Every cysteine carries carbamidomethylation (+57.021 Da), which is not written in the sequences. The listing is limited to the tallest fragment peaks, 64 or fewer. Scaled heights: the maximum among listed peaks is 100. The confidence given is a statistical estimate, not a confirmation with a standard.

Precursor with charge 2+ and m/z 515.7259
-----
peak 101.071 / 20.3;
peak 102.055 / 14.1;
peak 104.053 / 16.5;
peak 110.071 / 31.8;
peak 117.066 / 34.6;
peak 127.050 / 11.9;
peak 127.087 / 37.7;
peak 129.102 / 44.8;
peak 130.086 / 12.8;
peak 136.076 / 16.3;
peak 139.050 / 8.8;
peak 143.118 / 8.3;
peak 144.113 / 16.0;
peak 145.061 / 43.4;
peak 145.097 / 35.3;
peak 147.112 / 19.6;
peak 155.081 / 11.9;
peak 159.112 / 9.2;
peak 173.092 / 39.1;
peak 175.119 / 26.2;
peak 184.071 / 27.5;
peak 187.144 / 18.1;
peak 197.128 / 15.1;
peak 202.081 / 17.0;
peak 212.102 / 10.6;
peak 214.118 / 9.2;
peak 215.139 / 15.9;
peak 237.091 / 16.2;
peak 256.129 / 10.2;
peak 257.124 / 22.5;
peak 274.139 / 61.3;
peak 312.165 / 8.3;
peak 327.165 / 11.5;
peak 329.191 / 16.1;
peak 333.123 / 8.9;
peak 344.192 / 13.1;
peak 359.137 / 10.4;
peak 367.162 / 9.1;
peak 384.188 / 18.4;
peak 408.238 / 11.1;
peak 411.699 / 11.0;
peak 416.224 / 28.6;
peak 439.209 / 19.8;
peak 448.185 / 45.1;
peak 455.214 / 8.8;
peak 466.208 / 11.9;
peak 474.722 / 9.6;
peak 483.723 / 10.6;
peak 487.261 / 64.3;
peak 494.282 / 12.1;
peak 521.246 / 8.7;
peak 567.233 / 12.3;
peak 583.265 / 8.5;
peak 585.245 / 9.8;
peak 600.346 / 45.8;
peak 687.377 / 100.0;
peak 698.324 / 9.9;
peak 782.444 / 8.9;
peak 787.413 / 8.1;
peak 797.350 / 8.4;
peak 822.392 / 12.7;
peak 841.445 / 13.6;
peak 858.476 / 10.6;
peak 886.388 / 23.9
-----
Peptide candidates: {"GSGMIHPNM[Oxidation]A": 0.99}
Mods: oxidation on M9
Calculated monoisotopic mass: 1029.4372 Da
Bond coverage: 6 of 9
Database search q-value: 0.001
From protein: Arginine biosynthesis bifunctional protein ArgJ, chloroplastic (AXG93_1502s1210, A0A176WEK2)
Protein positions: 272-281
Order not shown by the fragments: G1-S2, P7-N8, M9-A10
Matched peaks:
448.185	y_4
145.061	b_2
173.092	y_2-CH4SO
117.066	a_2
110.071	imm(H)
184.071	b_3-H2O
886.388	y_8
439.209	internal-GMIH
384.188	y_4-CH4SO
202.081	b_3
104.053	imm(M)
237.091	y_2
822.392	y_8-CH4SO
127.050	b_2-H2O
483.723	prec-CH4SO++
359.137	internal-PNM[Oxidation]
698.324	y_6
585.245	y_5
333.123	b_4
521.246	y_5-CH4SO
583.265	b_6

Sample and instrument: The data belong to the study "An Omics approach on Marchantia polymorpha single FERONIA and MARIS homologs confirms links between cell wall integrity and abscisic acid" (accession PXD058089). The sample was prepared from Marchantia polymorpha. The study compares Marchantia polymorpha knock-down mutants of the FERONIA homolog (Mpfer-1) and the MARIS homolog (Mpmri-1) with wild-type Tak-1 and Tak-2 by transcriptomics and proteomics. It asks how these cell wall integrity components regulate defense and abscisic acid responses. Experimental condition: run type: fraction series; material: thallus with rhizoids; pooled conditions: Tak-1, Tak-2, Mpfer-1, Mpmri-1; extract: strong cation exchange fractionation; fraction: SCX fraction 5. Digestion: trypsin. MS/MS on Q Exactive Plus, fragmentation by HCD.